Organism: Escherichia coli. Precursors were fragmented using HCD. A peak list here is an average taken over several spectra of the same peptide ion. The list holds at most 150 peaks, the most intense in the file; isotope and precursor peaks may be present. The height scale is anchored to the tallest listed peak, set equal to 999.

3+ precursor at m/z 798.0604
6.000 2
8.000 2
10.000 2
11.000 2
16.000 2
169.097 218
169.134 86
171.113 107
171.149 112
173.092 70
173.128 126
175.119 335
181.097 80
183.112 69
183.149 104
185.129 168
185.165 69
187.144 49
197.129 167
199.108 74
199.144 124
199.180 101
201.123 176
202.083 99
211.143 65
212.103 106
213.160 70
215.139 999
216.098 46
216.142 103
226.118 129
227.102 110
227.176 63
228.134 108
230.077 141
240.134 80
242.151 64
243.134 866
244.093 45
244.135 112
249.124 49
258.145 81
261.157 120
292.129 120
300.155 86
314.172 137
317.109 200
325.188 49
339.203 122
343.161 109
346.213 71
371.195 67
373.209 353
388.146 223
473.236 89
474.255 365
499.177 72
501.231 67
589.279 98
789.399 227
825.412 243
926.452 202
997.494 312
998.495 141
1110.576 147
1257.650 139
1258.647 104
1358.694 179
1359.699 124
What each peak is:
m/z 373.209: y3
m/z 474.255: y4
m/z 589.279: y5
m/z 789.399: y7
m/z 926.452: y8
m/z 997.494: y9
m/z 1110.576: y10
m/z 1257.650: y11
m/z 1358.694: y12
m/z 825.412: y14++
m/z 243.134: b2
m/z 314.172: b3
m/z 258.145: y2-H2O
m/z 215.139: a2
m/z 171.113: internal TP-CO
m/z 173.128: internal SI-CO
m/z 181.097: internal TP-H2O
m/z 183.112: internal SI-H2O
m/z 185.129: internal IA
m/z 199.108: internal TP
m/z 201.123: internal SI
m/z 202.083: internal SN
m/z 227.102: internal PE
m/z 230.077: internal ND
m/z 249.124: internal TF
m/z 261.157: internal FI
m/z 292.129: internal YQ
m/z 317.109: internal SND
m/z 343.161: internal NDI
m/z 388.146: internal ASND
m/z 216.142: a2 13C
m/z 244.135: b2 13C
m/z 998.495: y9 13C
m/z 1258.647: y11 13C
m/z 1359.699: y12 13C
Best hit: LEASNDIYQTFIAHSIDTPEK
Est. probability: 0.99
Modifications: none | Formula: C106H162N26O37 | Share of listed intensity explained: 71% | Protein match: Cytochrome c-type protein TorC (torC, P33226) | Position in protein: 94-114 | Protein's organism: Escherichia coli